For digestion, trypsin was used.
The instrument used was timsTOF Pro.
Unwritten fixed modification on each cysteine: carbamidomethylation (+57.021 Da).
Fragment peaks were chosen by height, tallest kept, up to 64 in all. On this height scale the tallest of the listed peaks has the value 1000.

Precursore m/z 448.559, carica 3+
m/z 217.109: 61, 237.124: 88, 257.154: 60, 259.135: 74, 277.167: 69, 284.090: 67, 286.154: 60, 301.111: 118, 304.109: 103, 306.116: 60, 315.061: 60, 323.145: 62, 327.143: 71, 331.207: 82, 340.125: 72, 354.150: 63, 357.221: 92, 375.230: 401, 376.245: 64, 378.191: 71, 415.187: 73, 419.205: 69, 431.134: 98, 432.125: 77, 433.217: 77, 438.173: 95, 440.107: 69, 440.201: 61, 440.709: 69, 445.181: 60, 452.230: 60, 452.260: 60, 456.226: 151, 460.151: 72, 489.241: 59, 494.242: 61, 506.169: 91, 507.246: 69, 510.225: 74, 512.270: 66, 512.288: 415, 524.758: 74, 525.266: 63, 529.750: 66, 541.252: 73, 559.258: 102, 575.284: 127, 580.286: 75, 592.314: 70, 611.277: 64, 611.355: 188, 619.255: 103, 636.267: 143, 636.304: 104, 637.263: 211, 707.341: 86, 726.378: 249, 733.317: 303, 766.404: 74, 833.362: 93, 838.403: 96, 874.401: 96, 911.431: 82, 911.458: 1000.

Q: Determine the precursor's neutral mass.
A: 1342.655 Da, found by subtracting 1.00728 from the m/z and multiplying the difference by 3.

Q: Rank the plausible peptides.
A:
#1 PPTHGQDVHVTR [0.99]

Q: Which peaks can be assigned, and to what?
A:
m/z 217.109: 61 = b4^2+, 237.124: 88 = ?, 257.154: 60 = ?, 259.135: 74 = y2-NH3, 277.167: 69 = ?, 284.090: 67 = ?, 286.154: 60 = ?, 301.111: 118 = int. GQD, 304.109: 103 = ?, 306.116: 60 = ?, 315.061: 60 = ?, 323.145: 62 = int. HGQ, 327.143: 71 = ?, 331.207: 82 = ?, 340.125: 72 = ?, 354.150: 63 = ?, 357.221: 92 = y3-H2O, 375.230: 401 = y3, 376.245: 64 = ?, 378.191: 71 = ?, 415.187: 73 = ?, 419.205: 69 = y7-NH3^2+, 431.134: 98 = ?, 432.125: 77 = ?, 433.217: 77 = b4, 438.173: 95 = ?, 440.107: 69 = ?, 440.201: 61 = ?, 440.709: 69 = ?, 445.181: 60 = ?, 452.230: 60 = ?, 452.260: 60 = ?, 456.226: 151 = ?, 460.151: 72 = ?, 489.241: 59 = ?, 494.242: 61 = ?, 506.169: 91 = ?, 507.246: 69 = ?, 510.225: 74 = ?, 512.270: 66 = ?, 512.288: 415 = y4, 524.758: 74 = y9^2+, 525.266: 63 = ?, 529.750: 66 = ?, 541.252: 73 = ?, 559.258: 102 = ?, 575.284: 127 = y10^2+, 580.286: 75 = ?, 592.314: 70 = ?, 611.277: 64 = ?, 611.355: 188 = y5, 619.255: 103 = ?, 636.267: 143 = int. PTHGQD, 636.304: 104 = ?, 637.263: 211 = ?, 707.341: 86 = ?, 726.378: 249 = y6, 733.317: 303 = b7, 766.404: 74 = ?, 833.362: 93 = ?, 838.403: 96 = ?, 874.401: 96 = ?, 911.431: 82 = ?, 911.458: 1000 = y8.

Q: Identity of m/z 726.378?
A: m/z 726.378 is due to y6, that is, the last 6 residues (DVHVTR), charge 1+.

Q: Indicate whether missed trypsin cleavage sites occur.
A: Missed cleavages: none.

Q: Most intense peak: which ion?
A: m/z 911.458 represents y8, namely the last 8 residues (GQDVHVTR), charge 1+.

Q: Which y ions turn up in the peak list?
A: y3, y4, y5, y6, y8, y9 and y10.